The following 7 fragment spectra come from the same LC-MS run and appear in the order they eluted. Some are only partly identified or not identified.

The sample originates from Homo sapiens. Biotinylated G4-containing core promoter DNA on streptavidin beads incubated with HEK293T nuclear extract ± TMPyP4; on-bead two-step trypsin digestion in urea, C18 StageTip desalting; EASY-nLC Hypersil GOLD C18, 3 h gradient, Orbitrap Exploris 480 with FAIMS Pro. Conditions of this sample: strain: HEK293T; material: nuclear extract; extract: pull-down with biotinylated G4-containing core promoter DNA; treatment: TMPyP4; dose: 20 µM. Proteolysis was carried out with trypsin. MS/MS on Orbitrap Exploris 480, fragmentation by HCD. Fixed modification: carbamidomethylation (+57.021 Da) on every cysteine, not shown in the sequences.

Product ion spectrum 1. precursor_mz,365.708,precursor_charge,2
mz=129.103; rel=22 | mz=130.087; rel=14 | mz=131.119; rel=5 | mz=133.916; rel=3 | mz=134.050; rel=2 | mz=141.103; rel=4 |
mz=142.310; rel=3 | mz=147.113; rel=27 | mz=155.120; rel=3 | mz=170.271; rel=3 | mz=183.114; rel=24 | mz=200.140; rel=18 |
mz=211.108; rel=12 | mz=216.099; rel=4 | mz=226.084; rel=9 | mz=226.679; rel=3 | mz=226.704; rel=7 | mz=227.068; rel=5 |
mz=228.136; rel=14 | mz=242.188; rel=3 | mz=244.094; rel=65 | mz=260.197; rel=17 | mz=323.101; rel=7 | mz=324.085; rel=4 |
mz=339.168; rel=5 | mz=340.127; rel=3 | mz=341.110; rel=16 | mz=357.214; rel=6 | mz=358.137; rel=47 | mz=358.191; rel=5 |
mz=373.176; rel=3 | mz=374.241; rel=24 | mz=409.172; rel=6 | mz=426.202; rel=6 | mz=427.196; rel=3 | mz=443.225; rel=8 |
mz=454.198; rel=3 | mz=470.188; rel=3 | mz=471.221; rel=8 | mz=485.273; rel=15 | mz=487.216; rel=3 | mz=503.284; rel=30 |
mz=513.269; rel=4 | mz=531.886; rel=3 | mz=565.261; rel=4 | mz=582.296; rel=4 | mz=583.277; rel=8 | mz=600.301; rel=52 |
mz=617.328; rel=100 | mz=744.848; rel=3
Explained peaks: no assignments
Sequence: unidentified

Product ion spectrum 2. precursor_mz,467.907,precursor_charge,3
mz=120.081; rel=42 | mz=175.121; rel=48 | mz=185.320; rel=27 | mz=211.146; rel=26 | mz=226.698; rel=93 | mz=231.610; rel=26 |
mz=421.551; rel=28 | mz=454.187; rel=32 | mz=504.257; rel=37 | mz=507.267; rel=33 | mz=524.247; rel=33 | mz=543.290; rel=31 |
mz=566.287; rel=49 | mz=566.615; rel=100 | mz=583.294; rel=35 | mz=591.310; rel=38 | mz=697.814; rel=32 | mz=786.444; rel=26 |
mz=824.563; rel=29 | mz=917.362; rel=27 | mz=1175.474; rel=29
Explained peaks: no assignments
Sequence: none found

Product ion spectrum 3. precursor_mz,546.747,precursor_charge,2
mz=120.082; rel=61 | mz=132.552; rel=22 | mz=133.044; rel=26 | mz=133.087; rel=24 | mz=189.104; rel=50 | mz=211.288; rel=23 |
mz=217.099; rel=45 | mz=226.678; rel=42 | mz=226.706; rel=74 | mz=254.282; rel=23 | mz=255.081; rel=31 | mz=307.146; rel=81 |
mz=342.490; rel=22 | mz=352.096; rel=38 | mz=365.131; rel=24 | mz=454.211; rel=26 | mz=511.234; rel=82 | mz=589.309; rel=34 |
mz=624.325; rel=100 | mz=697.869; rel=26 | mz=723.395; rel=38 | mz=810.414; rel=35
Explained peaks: no assignments
Sequence: no peptide assigned

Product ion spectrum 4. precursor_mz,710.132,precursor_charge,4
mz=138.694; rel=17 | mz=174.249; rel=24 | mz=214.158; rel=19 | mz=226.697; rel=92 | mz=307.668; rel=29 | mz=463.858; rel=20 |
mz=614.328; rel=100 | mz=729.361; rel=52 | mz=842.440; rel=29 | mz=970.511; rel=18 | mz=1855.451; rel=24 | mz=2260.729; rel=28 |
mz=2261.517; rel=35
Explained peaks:
  614.328 y5
  307.668 y5(2+)
  729.361 y6 +D
  842.440 y7 +L
  970.511 y8 +Q
Sequence: AAM(ox)EALVVEVTKQPAIISQLDPVNER (confidence 60%)

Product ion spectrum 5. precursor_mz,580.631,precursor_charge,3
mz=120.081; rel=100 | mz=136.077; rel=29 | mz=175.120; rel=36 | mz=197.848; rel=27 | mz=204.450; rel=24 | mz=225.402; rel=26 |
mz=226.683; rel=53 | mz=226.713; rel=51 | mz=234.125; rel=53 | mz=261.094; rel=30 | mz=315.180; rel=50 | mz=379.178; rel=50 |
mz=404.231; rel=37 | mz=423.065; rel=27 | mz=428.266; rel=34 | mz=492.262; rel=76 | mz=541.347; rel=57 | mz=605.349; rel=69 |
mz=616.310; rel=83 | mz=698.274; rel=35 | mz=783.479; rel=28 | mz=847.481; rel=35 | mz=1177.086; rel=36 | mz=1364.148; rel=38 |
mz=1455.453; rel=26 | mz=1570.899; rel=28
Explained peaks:
  175.120 y1 +R
  379.178 y3 +GM(ox)
  492.262 y4 +I
  605.349 y5 +I
  847.481 y7 +EI
  315.180 y3-64
  428.266 y4-64
  541.347 y5-64
  783.479 y7-64
  234.125 a2
  120.081 immonium F
Sequence: NFLSQATMEIIIGM(ox)R (confidence 90%)
Molecular formula: C75H126N20O23S2
Theoretical neutral mass: 1738.8746 Da
Explained intensity: 52%
Source protein: 3'-5' RNA helicase YTHDC2 (YTHDC2, Q9H6S0)

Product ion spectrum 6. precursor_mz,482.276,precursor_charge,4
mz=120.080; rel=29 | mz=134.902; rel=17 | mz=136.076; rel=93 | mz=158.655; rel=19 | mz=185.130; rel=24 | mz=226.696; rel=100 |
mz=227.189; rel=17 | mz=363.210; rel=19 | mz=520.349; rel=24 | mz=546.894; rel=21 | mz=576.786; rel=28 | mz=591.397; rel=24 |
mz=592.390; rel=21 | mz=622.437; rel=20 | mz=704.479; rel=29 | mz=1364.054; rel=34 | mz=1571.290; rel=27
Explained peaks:
  520.349 y4
  591.397 y5 +A
  704.479 y6 +L
  120.080 immonium F
  136.076 immonium Y
Sequence: KRDFELAQAYLALFLK (confidence 60%)

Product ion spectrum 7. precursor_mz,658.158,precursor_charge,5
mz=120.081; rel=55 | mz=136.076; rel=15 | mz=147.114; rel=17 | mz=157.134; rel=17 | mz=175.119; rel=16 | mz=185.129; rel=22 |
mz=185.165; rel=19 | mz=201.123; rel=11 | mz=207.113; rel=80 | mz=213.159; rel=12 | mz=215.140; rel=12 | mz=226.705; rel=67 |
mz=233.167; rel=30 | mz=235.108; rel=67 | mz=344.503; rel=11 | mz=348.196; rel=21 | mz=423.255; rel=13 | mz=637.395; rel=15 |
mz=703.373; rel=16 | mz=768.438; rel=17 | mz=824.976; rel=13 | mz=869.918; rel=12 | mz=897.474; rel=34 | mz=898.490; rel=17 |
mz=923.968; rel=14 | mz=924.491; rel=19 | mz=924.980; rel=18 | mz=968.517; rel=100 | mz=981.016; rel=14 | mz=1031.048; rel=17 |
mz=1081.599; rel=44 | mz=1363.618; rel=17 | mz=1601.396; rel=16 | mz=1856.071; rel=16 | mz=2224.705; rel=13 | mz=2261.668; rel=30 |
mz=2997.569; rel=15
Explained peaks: no assignments
Sequence: unidentified